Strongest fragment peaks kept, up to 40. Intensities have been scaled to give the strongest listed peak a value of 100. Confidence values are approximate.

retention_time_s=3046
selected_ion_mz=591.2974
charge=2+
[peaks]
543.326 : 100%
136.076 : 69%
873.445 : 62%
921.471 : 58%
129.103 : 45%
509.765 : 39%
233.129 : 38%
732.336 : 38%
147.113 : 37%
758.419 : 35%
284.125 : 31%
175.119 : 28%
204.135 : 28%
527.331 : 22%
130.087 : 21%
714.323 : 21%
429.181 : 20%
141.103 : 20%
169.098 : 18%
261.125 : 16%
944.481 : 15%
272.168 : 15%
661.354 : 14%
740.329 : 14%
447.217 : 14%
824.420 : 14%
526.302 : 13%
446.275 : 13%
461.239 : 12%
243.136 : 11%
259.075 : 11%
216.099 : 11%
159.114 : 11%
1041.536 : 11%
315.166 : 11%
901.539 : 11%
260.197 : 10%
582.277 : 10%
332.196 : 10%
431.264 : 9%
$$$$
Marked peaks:
mz,ion
147.113,y1+
260.197,y2+
431.264,y4+
661.354,y6+
824.420,y7+
921.471,y8+
461.239,y8++
509.765,y9++
261.125,b2+
129.103,y1-H2O+
130.087,y1-NH3+
233.129,a2+
136.076,imm Y
Proposed peptides: {"YPPYTEGNLK": "firm"}
Modified residues: none
Monoisotopic mass: 1180.5764 Da
Explained intensity: 39%
Backbone bonds with an ion: 7 of 9
Protein: Aldehyde dehydrogenase domain-containing protein (692988, A0A8R2M378)
Location: 510-519
Organism: Bombyx mori
Neutral mass: 1180.580 Da
Residues the ladder does not order: T5-E6, G7-N8

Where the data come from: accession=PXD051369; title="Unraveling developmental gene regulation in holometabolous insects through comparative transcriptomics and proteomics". Material from Bombyx mori was analysed. The sample: material: whole animal; time: pupa, day 3 post-pupation; stage: pupa. Cleaved with trypsin. For these measurements the instrument was Orbitrap Exploris 480 and fragmentation was done by HCD.